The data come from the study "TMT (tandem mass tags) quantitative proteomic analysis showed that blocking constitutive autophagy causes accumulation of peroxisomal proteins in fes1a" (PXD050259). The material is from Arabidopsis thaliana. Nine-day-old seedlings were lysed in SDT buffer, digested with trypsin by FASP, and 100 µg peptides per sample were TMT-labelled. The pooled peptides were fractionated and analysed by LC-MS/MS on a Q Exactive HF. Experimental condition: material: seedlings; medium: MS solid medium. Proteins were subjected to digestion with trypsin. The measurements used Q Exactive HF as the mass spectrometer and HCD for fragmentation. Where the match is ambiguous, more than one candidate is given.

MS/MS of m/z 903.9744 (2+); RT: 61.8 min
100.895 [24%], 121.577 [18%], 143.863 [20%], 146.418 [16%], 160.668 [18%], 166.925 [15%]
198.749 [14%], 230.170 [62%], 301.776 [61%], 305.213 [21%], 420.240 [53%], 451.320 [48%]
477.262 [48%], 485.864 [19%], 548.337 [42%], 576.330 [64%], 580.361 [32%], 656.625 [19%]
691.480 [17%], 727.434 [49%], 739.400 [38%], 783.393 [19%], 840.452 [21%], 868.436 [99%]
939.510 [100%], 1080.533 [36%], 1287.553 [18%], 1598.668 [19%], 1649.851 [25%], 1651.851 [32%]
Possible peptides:
1. [+304.2071]-DGVYEPDFEK[+304.2071] | 99%
Formula: C70[13C]14H125N13[15N]4O26
Calculated mass: 1805.9333 Da
Error: +0.5 ppm
Measured neutral mass: 1805.934 Da
Order not fixed by the main ion series: P6-D7
Marked peaks:
100.895 [24%] [unassigned], 121.577 [18%] [unassigned], 143.863 [20%] [unassigned], 146.418 [16%] [unassigned], 160.668 [18%] [unassigned], 166.925 [15%] [unassigned]
198.749 [14%] [unassigned], 230.170 [62%] [unassigned], 301.776 [61%] [unassigned], 305.213 [21%] [whole tag], 420.240 [53%] [b1], 451.320 [48%] [y1]
477.262 [48%] [b2], 485.864 [19%] [unassigned], 548.337 [42%] [a3], 576.330 [64%] [b3], 580.361 [32%] [y2], 656.625 [19%] [unassigned]
691.480 [17%] [unassigned], 727.434 [49%] [y3], 739.400 [38%] [b4], 783.393 [19%] [unassigned], 840.452 [21%] [unassigned], 868.436 [99%] [b5]
939.510 [100%] [y5], 1080.533 [36%] [unassigned], 1287.553 [18%] [unassigned], 1598.668 [19%] [unassigned], 1649.851 [25%] [unassigned], 1651.851 [32%] [unassigned]